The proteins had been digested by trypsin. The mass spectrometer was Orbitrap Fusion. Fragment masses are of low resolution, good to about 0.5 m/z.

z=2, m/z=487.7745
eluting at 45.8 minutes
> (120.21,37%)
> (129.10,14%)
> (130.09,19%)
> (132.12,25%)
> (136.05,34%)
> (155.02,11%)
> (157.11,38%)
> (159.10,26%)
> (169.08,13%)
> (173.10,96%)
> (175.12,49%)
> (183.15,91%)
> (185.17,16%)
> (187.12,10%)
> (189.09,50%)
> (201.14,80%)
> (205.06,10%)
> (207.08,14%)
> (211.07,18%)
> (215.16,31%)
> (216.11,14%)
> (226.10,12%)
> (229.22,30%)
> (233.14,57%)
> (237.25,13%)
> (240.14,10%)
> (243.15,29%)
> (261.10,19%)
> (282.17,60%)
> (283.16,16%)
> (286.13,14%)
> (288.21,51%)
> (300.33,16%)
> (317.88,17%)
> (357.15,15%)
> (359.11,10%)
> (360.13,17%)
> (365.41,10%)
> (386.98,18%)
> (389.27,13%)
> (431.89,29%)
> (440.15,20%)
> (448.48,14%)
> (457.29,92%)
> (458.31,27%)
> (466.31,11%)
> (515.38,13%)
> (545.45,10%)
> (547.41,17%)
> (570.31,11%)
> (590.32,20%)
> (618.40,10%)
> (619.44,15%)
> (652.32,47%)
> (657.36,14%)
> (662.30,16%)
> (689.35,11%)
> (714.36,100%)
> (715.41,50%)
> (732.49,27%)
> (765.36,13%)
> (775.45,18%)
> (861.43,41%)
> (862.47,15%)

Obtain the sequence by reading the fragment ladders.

The precursor at m/z 487.7745, charge 2+, has a neutral mass of 973.534 Da.

Reading from the C-terminal end, the y series starts at water plus a proton (19.018):
y1 175.12: +156.10 = R
y(n) 360.13: +185.01 = a gap consistent with A + N, or G + K/Q
y(n) 457.29: +97.16 = P
y(n) 570.31: +113.02 = L/I
y(n) 657.36: +87.05 = S
y(n) 714.36: +57.00 = G
y(n) 861.43: +147.07 = F
Gap between the last y ion and the whole peptide (MH+): 113.11 = L/I

Reading, N- to C-terminus: LFGSLP[185.01]R (unresolved stretches are given as masses). L stands for leucine or isoleucine, which have the same mass.

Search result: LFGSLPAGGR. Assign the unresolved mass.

The gap of 185.01 is AGG, calculated 185.080.
Calculated mass 973.535 Da; observed 973.534 Da.

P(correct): 0.99
Peak assignments: 175.12 y1; 360.13 y4; 457.29 y5; 229.22 y5^2+; 570.31 y6; 657.36 y7; 714.36 y8; 861.43 y9; 261.10 b2; 157.11 y1-18; 243.15 b2-18; 233.14 a2; 120.21 immonium F; 458.31 y5 isotope; 715.41 y8 isotope; 862.47 y9 isotope